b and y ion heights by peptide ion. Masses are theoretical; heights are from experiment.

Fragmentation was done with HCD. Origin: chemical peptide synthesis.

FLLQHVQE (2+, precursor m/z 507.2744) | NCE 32
(148.060,150) = y1
(261.160,589) = b2
(276.119,110) = y2
(320.184,40) = b5++
(374.244,30) = b3
(375.187,70) = y3
(377.198,50) = y6++
(512.246,579) = y4
(639.361,130) = b5
(640.305,130) = y5
(738.430,120) = b6
(753.389,999) = y6
(866.488,300) = b7

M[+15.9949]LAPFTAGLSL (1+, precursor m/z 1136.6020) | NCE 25
(261.127,110) = b2
(332.164,190) = b3
(429.217,10) = b4
(460.277,20) = y5
(561.324,70) = y6
(576.285,110) = b5
(677.333,150) = b6
(748.370,270) = b7
(805.445,999) = y8
(876.483,180) = y9
(918.475,330) = b9
(1005.507,120) = b10

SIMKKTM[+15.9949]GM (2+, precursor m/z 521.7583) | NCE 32
(150.058,90) = y1
(201.123,599) = b2
(207.080,70) = y2
(332.164,40) = b3
(354.115,50) = y3
(356.180,50) = y6++
(418.722,20) = b7++
(421.700,470) = y7++
(455.163,80) = y4
(478.242,110) = y8++
(583.258,330) = y5
(588.354,50) = b5
(689.401,50) = b6
(711.353,519) = y6
(842.393,999) = y7

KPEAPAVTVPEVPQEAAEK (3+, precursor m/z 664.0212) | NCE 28
(147.113,20) = y1
(347.193,30) = y3
(386.695,120) = y7++
(397.724,110) = b8++
(418.230,20) = y4
(436.230,30) = y8++
(447.258,30) = b9++
(547.272,30) = y5
(549.277,929) = y10++
(594.325,130) = b6
(598.812,40) = y11++
(675.331,20) = y6
(693.393,170) = b7
(772.384,719) = y7
(794.441,420) = b8
(871.452,160) = y8
(893.509,599) = b9
(1000.495,80) = y9
(1097.547,999) = y10
(1119.604,50) = b11
(1196.616,20) = y11
(1218.673,30) = b12

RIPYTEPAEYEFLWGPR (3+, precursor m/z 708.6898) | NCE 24
(175.119,20) = y1
(270.192,110) = b2
(272.172,220) = y2
(314.682,30) = y5++
(329.193,949) = y3
(380.703,40) = b6++
(388.216,30) = y6++
(429.229,110) = b7++
(464.748,90) = b8++
(515.273,789) = y4
(529.269,230) = b9++
(530.309,90) = b4
(534.269,90) = y8++
(598.790,20) = y9++
(610.801,210) = b10++
(628.357,330) = y5
(631.356,100) = b5
(675.322,370) = b11++
(682.835,579) = y11++
(747.357,10) = y12++
(748.856,300) = b12++
(760.399,999) = b6
(775.425,569) = y6
(805.398,210) = b13++
(898.438,150) = b14++
(904.468,380) = y7
(926.949,60) = b15++
(927.938,40) = y15++
(928.489,210) = b8
(1057.531,440) = b9
(1067.531,340) = y8
(1196.573,160) = y9
(1220.595,70) = b10
(1267.611,50) = y10
(1349.637,120) = b11
(1364.663,80) = y11
(1496.706,50) = b12
(1609.790,70) = b13

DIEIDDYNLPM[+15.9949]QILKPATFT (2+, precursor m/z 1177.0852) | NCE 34
(229.118,559) = b2
(267.134,70) = y2
(358.161,999) = b3
(368.182,60) = y3
(439.219,20) = y4
(471.245,180) = b4
(536.271,569) = y5
(586.272,70) = b5
(631.844,40) = y11++
(664.366,430) = y6
(701.299,80) = b6
(777.451,150) = y7
(864.362,80) = b7
(890.535,40) = y8
(978.405,60) = b8
(1018.593,20) = y9
(1091.489,130) = b9
(1165.629,10) = y10
(1262.681,260) = y11
(1375.765,20) = y12
(1489.808,10) = y13

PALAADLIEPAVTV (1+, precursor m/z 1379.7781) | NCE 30
(169.097,210) = b2
(282.181,370) = b3
(353.218,380) = b4
(424.255,270) = b5
(486.292,220) = y5
(539.282,999) = b6
(652.366,949) = b7
(765.451,420) = b8
(894.493,529) = b9
(991.546,60) = b10
(1062.583,140) = b11

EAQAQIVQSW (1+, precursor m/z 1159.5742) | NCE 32
(329.146,485) = b3
(400.183,657) = b4
(528.241,685) = b5
(641.325,999) = b6
(740.394,357) = b7
(955.484,271) = b9

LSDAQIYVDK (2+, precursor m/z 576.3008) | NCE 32
(147.113,170) = y1
(201.123,519) = b2
(262.140,480) = y2
(316.150,290) = b3
(361.208,370) = y3
(387.187,100) = b4
(476.243,50) = y8++
(515.246,200) = b5
(524.271,829) = y4
(628.330,30) = b6
(637.356,480) = y5
(765.414,270) = y6
(791.393,10) = b7
(836.451,420) = y7
(951.478,899) = y8
(1038.510,999) = y9

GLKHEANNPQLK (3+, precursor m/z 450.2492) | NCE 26
(147.113,140) = y1
(171.113,60) = b2
(218.637,30) = b4++
(243.158,170) = y4++
(260.197,120) = y2
(283.158,190) = b5++
(300.179,30) = y5++
(318.677,210) = b6++
(375.698,150) = b7++
(388.255,40) = y3
(432.720,230) = b8++
(436.267,50) = b4
(481.246,70) = b9++
(485.308,999) = y4
(525.770,150) = y9++
(545.275,170) = b10++
(565.309,60) = b5
(589.817,370) = y10++
(599.351,200) = y5
(601.817,80) = b11++
(636.346,70) = b6
(713.394,200) = y6
(750.389,100) = b7
(784.431,60) = y7
(864.432,60) = b8
(913.474,40) = y8

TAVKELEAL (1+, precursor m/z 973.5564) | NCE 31
(173.092,340) = b2
(272.160,250) = b3
(400.255,260) = b4
(529.298,999) = b5
(642.382,689) = b6
(702.403,370) = y6
(771.425,470) = b7
(801.472,140) = y7
(842.462,400) = b8

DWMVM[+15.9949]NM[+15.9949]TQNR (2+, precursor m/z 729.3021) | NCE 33
(175.119,100) = y1
(289.162,100) = y2
(302.114,999) = b2
(417.220,80) = y3
(433.154,260) = b3
(463.695,60) = y7++
(513.229,30) = y8++
(518.268,150) = y4
(532.222,20) = b4
(665.304,60) = y5
(779.346,200) = y6
(926.382,280) = y7
(1025.450,150) = y8
(1156.491,100) = y9

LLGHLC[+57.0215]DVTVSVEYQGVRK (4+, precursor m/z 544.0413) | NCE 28
(147.113,315) = y1
(227.175,210) = b2
(375.716,53) = y6++
(405.202,263) = b7++
(421.256,105) = b4
(440.238,158) = y7++
(459.304,158) = y4
(489.772,158) = y8++
(505.260,158) = b9++
(533.288,999) = y9++
(582.822,736) = y10++
(587.362,210) = y5
(630.656,105) = y16+++
(633.346,946) = y11++
(649.663,736) = y17+++
(676.351,158) = b18+++
(687.358,736) = y18+++
(694.370,158) = b6
(740.394,158) = y13++
(750.426,421) = y6
(809.397,368) = b7
(820.409,158) = y14++
(857.927,158) = b15++
(876.951,158) = y15++
(879.468,315) = y7
(908.466,210) = b8
(978.537,105) = y8
(1009.514,53) = b9
(1065.569,263) = y9

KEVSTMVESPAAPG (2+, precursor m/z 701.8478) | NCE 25
(173.092,999) = y2
(244.129,70) = y3
(357.213,10) = b3
(412.219,40) = y5
(496.242,20) = b9++
(499.251,20) = y6
(544.768,30) = b10++
(580.287,60) = b11++
(615.805,50) = b12++
(664.332,20) = b13++
(676.333,20) = b6
(775.402,50) = b7
(904.444,60) = b8
(991.477,120) = b9
(1159.566,60) = b11
(1230.604,490) = b12